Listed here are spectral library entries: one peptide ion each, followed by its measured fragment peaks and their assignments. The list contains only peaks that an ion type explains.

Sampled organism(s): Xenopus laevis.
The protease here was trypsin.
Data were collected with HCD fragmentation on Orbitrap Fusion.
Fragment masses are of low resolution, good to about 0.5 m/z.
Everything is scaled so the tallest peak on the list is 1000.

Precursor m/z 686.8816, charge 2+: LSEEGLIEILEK
Peak: 129.0 / 780 y1-H2O
Peak: 147.1 / 374 y1
Peak: 173.1 / 533 a2
Peak: 183.1 / 462 b2-H2O
Peak: 201.1 / 515 b2
Peak: 276.1 / 234 y2
Peak: 312.1 / 284 b3-H2O
Peak: 389.2 / 529 y3
Peak: 431.1 / 285 a4
Peak: 502.3 / 581 y4
Peak: 516.2 / 232 b5
Peak: 631.3 / 637 y5
Peak: 632.4 / 306 y5 13C
Peak: 744.4 / 651 y6
Peak: 914.6 / 1000 y8
Peak: 915.6 / 480 y8 13C
Peak: 1043.6 / 327 y9
Peak: 1154.7 / 146 y10-H2O
Peak: 1172.7 / 456 y10
Peak: 1173.6 / 221 y10 13C
Peak: 1259.7 / 521 y11
Chance of being right: 99%

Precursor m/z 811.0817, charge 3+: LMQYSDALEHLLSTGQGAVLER
Peak: 136.0 / 203 imm Y
Peak: 217.1 / 1000 a2
Peak: 245.1 / 278 b2
Peak: 304.2 / 78 y2
Peak: 373.2 / 254 b3
Peak: 386.9 / 73 y7++
Peak: 417.2 / 144 y3
Peak: 516.2 / 131 y4
Peak: 595.2 / 131 a5 or b10++
Peak: 644.3 / 398 y6
Peak: 645.3 / 166 y6 13C
Peak: 651.3 / 87 b11++
Peak: 691.0 / 307 y13++
Peak: 755.6 / 125 y14++
Peak: 772.3 / 120 y7
Peak: 773.4 / 125 y21+++
Peak: 829.4 / 333 y8
Peak: 847.7 / 162 y16++
Peak: 930.5 / 239 y9
Peak: 948.6 / 487 y18++
Peak: 1017.5 / 711 y10
Peak: 1018.5 / 488 y10 13C
Peak: 1030.3 / 730 y19++
Peak: 1094.4 / 339 y20++
Peak: 1130.6 / 567 y11
Peak: 1131.6 / 384 y11 13C
Peak: 1243.6 / 295 y12
Peak: 1244.6 / 278 y12 13C
Peak: 1380.7 / 151 y13
Chance of being right: 99%

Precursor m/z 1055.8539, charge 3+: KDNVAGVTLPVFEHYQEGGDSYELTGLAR
Peak: 136.1 / 115 imm Y
Peak: 226.2 / 155 b2-H2O
Peak: 244.1 / 217 b2
Peak: 340.2 / 97 b3-H2O
Peak: 341.1 / 173 b3-NH3 or y3-H2O
Peak: 429.2 / 183 a4
Peak: 440.2 / 172 b4-NH3
Peak: 457.2 / 220 b4
Peak: 500.3 / 147 y5-NH3 or a5
Peak: 511.2 / 127 b5-NH3
Peak: 528.2 / 214 b5
Peak: 630.4 / 147 y6
Peak: 684.4 / 206 b7
Peak: 754.6 / 241 b14++
Peak: 759.4 / 101 y7
Peak: 785.4 / 87 b8
Peak: 898.6 / 664 y16++ or b9
Peak: 964.8 / 171 b17++
Peak: 1009.5 / 245 y9
Peak: 1050.2 / 528 p-H2O+++
Peak: 1134.8 / 1000 y20++
Peak: 1181.6 / 129 y11
Peak: 1191.4 / 268 y21++
Peak: 1238.5 / 358 y12
Peak: 1239.5 / 305 y12 13C
Peak: 1241.9 / 592 y22++
Peak: 1319.9 / 775 y24++
Peak: 1355.4 / 985 y25++
Peak: 1367.6 / 198 y13
Peak: 1370.6 / 241 b13
Peak: 1405.0 / 136 y26++
Peak: 1495.6 / 239 y14
Peak: 1496.7 / 182 y14 13C
Peak: 1658.7 / 195 y15
Peak: 1659.7 / 193 y15 13C
Chance of being right: 99%

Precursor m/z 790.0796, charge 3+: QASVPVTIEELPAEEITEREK
Peak: 129.1 / 243 y1-H2O
Peak: 172.1 / 162 a2
Peak: 200.1 / 267 b2
Peak: 269.0 / 184 b3-H2O
Peak: 287.1 / 135 b3
Peak: 368.1 / 250 b4-H2O
Peak: 455.1 / 63 a5
Peak: 564.3 / 69 b6-H2O
Peak: 601.5 / 356 y10++
Peak: 662.3 / 182 y5
Peak: 778.5 / 139 b8-H2O or y13-NH3++
Peak: 784.4 / 248 p-H2O+++
Peak: 843.8 / 120 y14++
Peak: 894.2 / 400 y15++
Peak: 907.5 / 90 b9-H2O
Peak: 992.3 / 960 y17++
Peak: 1033.5 / 125 y8
Peak: 1036.5 / 154 b10-H2O
Peak: 1037.4 / 101 b10-H2O 13C
Peak: 1041.7 / 66 y18++
Peak: 1104.5 / 104 y9
Peak: 1149.6 / 97 b11-H2O
Peak: 1201.6 / 1000 y10
Peak: 1202.5 / 909 y10 13C
Peak: 1314.7 / 124 y11
Peak: 1443.8 / 76 y12
Peak: 1572.7 / 133 y13
Peak: 1573.8 / 119 y13 13C
Chance of being right: 99%